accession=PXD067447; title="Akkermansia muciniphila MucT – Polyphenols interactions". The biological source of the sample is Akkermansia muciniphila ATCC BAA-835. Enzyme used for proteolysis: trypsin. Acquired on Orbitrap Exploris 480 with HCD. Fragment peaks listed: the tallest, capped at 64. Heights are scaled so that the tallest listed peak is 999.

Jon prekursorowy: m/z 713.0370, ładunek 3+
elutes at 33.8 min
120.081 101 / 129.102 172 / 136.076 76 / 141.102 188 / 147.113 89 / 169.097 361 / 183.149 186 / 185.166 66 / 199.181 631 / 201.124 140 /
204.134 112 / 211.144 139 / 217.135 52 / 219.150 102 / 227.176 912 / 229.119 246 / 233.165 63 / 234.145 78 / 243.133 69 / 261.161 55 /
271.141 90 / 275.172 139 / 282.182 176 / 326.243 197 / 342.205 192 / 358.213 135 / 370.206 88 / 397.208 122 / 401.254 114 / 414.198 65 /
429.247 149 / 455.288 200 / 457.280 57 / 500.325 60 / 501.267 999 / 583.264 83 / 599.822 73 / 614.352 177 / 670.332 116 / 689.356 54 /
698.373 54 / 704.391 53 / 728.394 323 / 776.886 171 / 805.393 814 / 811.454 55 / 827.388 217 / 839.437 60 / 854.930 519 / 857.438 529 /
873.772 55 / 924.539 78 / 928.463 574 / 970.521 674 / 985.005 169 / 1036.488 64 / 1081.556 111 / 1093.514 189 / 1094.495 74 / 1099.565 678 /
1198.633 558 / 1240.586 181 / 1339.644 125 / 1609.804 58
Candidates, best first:
#1 APIFVGGGVVFGPRPC(+71.04)DYSK - 0.65
Annotated peaks: imm F = 120.081 | y1-H2O = 129.102 | imm Y = 136.076 | a2 = 141.102 | y1 = 147.113 | b2 = 169.097 | y2 = 234.145 | internal VGGG = 271.141 | b3 = 282.182 | internal PIF = 358.213 | y3 = 397.208 | a4 = 401.254 | b4 = 429.247 | internal PIFV = 457.280 | y11++ = 670.332 | y19+++ = 689.356 | y14++ = 776.886 | y15++ = 805.393 | y16++ = 854.930 | y17++ = 928.463 | y18++ = 985.005 | y8 = 1036.488 | y9 = 1093.514 | y10 = 1240.586 | y11 = 1339.644 | y15 = 1609.804